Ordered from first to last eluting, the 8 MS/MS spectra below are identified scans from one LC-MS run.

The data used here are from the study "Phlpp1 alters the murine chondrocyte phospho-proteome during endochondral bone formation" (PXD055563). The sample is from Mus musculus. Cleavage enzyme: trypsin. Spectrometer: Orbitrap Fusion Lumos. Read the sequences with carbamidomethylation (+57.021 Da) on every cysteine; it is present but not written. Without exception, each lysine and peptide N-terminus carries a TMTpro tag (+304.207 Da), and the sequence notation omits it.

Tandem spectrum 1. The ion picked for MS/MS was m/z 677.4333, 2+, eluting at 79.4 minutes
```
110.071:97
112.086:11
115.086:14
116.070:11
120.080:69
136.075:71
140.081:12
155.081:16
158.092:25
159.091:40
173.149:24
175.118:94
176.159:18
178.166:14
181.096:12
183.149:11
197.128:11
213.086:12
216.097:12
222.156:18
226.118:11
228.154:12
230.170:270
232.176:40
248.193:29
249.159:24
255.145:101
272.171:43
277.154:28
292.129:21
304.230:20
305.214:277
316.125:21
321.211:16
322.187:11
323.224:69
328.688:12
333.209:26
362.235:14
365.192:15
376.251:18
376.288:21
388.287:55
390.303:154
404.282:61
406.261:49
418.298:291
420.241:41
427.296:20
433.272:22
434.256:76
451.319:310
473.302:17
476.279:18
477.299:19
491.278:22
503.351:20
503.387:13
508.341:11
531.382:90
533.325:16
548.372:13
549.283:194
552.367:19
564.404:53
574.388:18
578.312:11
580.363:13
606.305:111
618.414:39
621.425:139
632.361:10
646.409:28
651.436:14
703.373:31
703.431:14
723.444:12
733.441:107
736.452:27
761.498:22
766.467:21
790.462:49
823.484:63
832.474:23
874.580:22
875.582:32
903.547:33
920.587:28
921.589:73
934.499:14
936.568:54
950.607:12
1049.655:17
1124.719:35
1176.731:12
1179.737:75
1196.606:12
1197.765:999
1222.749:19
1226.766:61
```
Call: IISDGLK
Confidence: 0.99
Bond coverage: 6 of 6; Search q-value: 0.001; Measured neutral mass: 1352.852 Da; Residues whose order the peaks leave open: none
Peak annotations: 451.319 (y1); 418.298 (b1); 305.214 (whole tag); 390.303 (a1); 621.425 (y3); 733.441 (b4); 531.382 (b2); 823.484 (y5); 936.568 (y6); 564.404 (y2); 790.462 (b5); 618.414 (b3); 903.547 (b6); 736.452 (y4); 503.387 (a2)

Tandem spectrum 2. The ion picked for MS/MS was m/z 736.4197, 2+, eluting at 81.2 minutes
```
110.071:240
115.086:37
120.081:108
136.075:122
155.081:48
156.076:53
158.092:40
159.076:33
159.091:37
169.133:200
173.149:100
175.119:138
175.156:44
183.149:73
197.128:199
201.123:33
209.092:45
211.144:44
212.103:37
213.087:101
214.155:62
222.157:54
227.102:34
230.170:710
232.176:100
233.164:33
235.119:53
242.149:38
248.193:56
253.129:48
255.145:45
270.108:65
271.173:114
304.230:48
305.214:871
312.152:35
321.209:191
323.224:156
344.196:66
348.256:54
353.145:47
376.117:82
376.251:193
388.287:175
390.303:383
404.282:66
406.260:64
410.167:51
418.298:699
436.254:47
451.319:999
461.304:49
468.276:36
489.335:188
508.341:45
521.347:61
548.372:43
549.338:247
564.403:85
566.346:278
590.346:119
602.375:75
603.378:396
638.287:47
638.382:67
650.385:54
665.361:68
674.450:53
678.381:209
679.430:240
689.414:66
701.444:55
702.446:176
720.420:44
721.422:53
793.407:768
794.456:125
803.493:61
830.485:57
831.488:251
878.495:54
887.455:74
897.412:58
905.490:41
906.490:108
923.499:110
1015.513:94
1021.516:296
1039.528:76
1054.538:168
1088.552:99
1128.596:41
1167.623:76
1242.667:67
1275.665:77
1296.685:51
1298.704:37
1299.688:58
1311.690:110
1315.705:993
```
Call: LMEDIDK
Confidence: 0.99
Bond coverage: 6 of 6; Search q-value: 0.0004; Measured neutral mass: 1470.825 Da; Residues whose order the peaks leave open: none
Peak annotations: 451.319 (y1); 305.214 (whole tag); 793.407 (b4); 418.298 (b1); 390.303 (a1); 1021.516 (b6); 566.346 (y2); 549.338 (b2); 679.430 (y3); 678.381 (b3); 1054.538 (y6); 794.456 (y4); 923.499 (y5); 906.490 (b5); 376.117 (int. MED); 521.347 (a2); 878.495 (a5); 650.385 (a3); 905.490 (y5-H2O)

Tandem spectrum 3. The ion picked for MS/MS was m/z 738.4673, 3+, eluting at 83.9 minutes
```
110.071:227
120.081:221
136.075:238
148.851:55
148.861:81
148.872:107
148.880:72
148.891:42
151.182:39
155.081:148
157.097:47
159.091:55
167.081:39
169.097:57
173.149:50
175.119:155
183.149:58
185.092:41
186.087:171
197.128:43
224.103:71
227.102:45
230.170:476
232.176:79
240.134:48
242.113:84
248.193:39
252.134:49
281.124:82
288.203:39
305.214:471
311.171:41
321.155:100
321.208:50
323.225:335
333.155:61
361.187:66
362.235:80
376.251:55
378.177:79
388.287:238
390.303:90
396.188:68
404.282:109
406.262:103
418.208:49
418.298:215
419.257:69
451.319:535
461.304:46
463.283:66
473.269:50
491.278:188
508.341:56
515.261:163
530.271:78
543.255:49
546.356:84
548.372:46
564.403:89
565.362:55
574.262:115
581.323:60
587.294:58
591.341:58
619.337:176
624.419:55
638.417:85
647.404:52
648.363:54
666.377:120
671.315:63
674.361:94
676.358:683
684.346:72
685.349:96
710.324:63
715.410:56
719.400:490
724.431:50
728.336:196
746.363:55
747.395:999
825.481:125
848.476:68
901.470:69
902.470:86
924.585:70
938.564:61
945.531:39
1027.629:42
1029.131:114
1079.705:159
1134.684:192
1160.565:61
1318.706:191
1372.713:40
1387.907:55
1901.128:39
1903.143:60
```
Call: LQTKPVITCLK
Confidence: 0.90
Bond coverage: 9 of 10; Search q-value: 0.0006; Measured neutral mass: 2212.380 Da; Residues whose order the peaks leave open: P5-V6
Peak annotations: 451.319 (y1); 305.214 (whole tag); 418.298 (b1); 1134.684 (y7); 1079.705 (b4); 825.481 (y4); 390.303 (a1); 564.403 (y2); 638.417 (b6++); 546.356 (b2); 938.564 (y5); 647.404 (b3); 724.431 (y3)

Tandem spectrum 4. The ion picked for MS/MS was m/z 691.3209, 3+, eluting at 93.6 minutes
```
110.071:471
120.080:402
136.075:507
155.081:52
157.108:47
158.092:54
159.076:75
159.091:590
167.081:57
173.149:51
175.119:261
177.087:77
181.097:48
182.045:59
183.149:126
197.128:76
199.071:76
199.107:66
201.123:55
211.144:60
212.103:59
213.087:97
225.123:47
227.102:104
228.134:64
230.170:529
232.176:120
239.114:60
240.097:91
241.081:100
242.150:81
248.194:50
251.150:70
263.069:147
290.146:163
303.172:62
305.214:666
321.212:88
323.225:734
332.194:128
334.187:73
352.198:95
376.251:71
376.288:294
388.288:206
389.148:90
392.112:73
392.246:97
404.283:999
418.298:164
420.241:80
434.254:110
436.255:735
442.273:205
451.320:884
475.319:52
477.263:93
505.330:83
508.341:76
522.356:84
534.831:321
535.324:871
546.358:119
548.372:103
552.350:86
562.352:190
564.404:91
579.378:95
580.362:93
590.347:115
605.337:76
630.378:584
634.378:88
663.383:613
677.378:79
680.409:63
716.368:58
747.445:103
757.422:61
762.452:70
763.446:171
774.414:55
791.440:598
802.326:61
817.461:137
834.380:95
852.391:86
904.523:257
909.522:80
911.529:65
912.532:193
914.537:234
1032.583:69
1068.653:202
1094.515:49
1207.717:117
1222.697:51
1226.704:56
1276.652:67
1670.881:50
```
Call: MVQQLQEDVDM(ox)EEAS
Confidence: 0.99
Bond coverage: 8 of 14; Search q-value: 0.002; Measured neutral mass: 2070.941 Da; Residues whose order the peaks leave open: E7-D8, V9-E13, A14-S15
Peak annotations: 535.324 (b2); 436.255 (b1); 305.214 (whole tag); 663.383 (b3); 791.440 (b4); 904.523 (b5); 763.446 (a4); 177.087 (y2); 159.076 (y2-H2O); 1032.583 (b6); 1276.652 (b8); 774.414 (b4-NH3)

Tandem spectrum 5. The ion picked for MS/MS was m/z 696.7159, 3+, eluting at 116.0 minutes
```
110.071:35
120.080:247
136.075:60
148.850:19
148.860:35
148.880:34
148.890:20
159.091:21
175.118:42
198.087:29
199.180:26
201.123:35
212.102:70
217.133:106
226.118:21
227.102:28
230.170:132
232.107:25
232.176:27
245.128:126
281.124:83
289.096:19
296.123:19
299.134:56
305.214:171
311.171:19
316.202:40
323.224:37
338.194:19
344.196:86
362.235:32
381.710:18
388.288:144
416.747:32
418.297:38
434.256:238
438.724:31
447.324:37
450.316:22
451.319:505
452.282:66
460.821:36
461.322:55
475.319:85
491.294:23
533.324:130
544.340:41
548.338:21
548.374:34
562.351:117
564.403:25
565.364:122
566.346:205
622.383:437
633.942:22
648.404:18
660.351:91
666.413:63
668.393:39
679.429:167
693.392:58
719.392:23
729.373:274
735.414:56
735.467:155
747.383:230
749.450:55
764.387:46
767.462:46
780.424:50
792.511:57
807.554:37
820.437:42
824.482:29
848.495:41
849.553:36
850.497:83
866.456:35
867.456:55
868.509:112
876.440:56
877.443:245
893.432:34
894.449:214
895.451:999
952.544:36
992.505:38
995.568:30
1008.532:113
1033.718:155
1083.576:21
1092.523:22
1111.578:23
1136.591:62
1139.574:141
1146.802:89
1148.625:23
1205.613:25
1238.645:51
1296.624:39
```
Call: GISMSDIQCLLDK
Confidence: 0.99
Bond coverage: 12 of 12; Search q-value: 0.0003; Measured neutral mass: 2087.126 Da; Residues whose order the peaks leave open: none
Peak annotations: 895.451 (b6); 451.319 (y1); 877.443 (b6-H2O); 566.346 (y2); 305.214 (whole tag); 679.429 (y3); 562.351 (b3); 1008.532 (b7); 475.319 (b2); 1136.591 (b8); 693.392 (b4); 792.511 (y4); 867.456 (a6); 780.424 (b5); 544.340 (b3-H2O); 1296.624 (b9); 447.324 (a2); 952.544 (y5); 362.235 (b1); 548.338 (y2-H2O)
Likely interfering peptide: EPESFPFVILGNK/3 at m/z 695.73, with 565.364 (y2); 622.383 (y3); 660.351 (b3); 735.467 (y4); 747.383 (b4); 894.449 (b5)

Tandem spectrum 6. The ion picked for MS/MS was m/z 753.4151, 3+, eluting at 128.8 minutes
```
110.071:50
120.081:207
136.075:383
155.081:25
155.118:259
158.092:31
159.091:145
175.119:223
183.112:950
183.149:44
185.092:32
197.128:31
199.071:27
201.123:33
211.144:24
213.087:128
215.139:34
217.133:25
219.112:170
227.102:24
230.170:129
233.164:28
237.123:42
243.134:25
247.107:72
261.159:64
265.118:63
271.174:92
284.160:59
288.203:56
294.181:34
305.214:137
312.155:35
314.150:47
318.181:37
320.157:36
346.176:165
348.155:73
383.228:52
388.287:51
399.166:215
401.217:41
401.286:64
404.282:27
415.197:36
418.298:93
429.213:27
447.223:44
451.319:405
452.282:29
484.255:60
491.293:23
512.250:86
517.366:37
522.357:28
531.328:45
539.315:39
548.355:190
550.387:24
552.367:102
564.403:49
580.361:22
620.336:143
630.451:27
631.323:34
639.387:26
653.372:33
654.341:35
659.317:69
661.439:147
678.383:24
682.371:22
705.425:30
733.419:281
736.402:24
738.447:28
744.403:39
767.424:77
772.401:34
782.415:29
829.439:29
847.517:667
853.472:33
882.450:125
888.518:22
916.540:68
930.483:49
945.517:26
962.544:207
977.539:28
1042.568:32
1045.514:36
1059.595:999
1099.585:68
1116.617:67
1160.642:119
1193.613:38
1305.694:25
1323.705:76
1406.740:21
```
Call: WELPFSEVIDWTK
Confidence: 0.99
Bond coverage: 9 of 12; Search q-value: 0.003; Measured neutral mass: 2257.223 Da; Residues whose order the peaks leave open: P4-F5, S6-E7, V8-I9
Peak annotations: 451.319 (y1); 733.419 (b3); 120.081 (imm(F)); 159.091 (imm(W)); 620.336 (b2); 305.214 (whole tag); 552.367 (y2); 1193.613 (b7); 853.472 (y4); 705.425 (a3); 738.447 (y3); 977.539 (b5); 491.293 (b1)
Likely interfering peptide: FSLDDYLGFLELDLHR/3 at m/z 753.07, with 175.119 (y1); 539.315 (b2); 653.372 (y5); 767.424 (b4); 782.415 (y6); 882.450 (b5); 1042.568 (y8); 1045.514 (b6); 1099.585 (y9)

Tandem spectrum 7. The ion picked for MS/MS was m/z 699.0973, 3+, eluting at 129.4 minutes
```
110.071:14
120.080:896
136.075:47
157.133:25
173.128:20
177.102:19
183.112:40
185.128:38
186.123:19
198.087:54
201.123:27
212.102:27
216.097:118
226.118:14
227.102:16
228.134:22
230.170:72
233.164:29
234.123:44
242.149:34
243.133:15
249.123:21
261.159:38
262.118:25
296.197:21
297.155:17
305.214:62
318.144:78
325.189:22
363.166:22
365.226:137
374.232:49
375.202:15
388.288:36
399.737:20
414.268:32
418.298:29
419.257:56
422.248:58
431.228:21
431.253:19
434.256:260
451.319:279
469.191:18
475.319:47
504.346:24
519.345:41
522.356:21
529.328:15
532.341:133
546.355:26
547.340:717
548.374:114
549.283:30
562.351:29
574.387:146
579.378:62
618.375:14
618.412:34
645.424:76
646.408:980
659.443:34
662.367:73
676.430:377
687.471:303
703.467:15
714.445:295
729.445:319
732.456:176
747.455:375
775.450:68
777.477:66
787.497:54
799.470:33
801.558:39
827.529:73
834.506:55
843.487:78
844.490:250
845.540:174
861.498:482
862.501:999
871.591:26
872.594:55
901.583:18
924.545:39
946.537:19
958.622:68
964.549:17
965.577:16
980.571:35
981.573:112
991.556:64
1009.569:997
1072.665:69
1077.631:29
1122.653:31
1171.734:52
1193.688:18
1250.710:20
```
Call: NIISLLNVFTPQK
Confidence: 0.99
Bond coverage: 12 of 12; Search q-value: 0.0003; Measured neutral mass: 2094.270 Da; Residues whose order the peaks leave open: none
Peak annotations: 120.080 (imm(F)); 676.430 (y3); 714.445 (b4-H2O); 451.319 (y1); 732.456 (b4); 845.540 (b5); 532.341 (b2); 645.424 (b3); 827.529 (b5-H2O); 1072.665 (b7); 958.622 (b6); 777.477 (y4); 579.378 (y2); 305.214 (whole tag); 419.257 (b1); 1171.734 (b8); 924.545 (y5); 562.351 (y2-NH3); 504.346 (a2)

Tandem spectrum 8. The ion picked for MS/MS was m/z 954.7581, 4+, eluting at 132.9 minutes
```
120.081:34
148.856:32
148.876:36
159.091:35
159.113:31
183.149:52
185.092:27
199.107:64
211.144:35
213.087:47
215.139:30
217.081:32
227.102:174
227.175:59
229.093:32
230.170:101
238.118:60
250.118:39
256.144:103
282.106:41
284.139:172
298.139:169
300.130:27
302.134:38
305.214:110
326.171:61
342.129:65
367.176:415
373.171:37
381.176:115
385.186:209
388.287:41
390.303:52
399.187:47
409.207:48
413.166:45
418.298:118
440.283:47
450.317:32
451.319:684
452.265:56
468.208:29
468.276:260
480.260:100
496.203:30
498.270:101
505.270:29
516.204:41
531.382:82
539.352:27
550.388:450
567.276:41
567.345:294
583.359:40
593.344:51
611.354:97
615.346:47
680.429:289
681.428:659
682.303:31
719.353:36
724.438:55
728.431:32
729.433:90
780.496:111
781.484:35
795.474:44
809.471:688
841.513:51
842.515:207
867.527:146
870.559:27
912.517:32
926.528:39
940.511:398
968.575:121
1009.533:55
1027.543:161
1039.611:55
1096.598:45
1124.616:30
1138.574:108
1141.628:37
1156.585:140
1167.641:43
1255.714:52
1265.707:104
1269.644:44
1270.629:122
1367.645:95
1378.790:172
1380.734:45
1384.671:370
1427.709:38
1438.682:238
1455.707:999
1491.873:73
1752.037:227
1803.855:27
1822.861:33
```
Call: YVLEMSENNAPWTILLASVDPEATSVMVK
Confidence: 0.99
Bond coverage: 19 of 28; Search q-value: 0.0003; Measured neutral mass: 3815.003 Da; Residues whose order the peaks leave open: P11-V19, P21-E22
Peak annotations: 1455.707 (b10); 809.471 (b4); 451.319 (y1); 681.428 (y3); 550.388 (y2); 367.176 (int. PWT-H2O); 940.511 (b5); 1384.671 (b9); 567.345 (b2); 680.429 (b3); 468.276 (b1); 1438.682 (b10-NH3); 385.186 (int. PWT); 227.102 (int. PE); 284.139 (int. PW); 298.139 (int. PEA); 1027.543 (b6); 867.527 (y5); 1156.585 (b7); 1270.629 (b8); 968.575 (y6); 780.496 (y4); 305.214 (whole tag); 1138.574 (b7-H2O); 1265.707 (y9); 256.144 (int. PW-CO); 498.270 (int. PWTI); 611.354 (int. PWTIL); 1367.645 (b9-NH3); 342.129 (int. DPE); 199.107 (int. PE-CO); 227.175 (int. IL); 1009.533 (b6-H2O); 724.438 (int. PWTILL); 1039.611 (y7); 399.187 (int. SVDP); 440.283 (a1); 213.087 (int. DP); 413.166 (int. DPEA); 1380.734 (y10); 302.134 (int. SVD); 1427.709 (a10); 373.171 (int. ASVD); 159.091 (imm(W)); 1822.861 (b13-NH3); 217.081 (int. SE); 229.093 (int. NN); 912.517 (a5); 215.139 (int. TI); 300.130 (int. NNA); 539.352 (a2); 185.092 (int. DP-CO)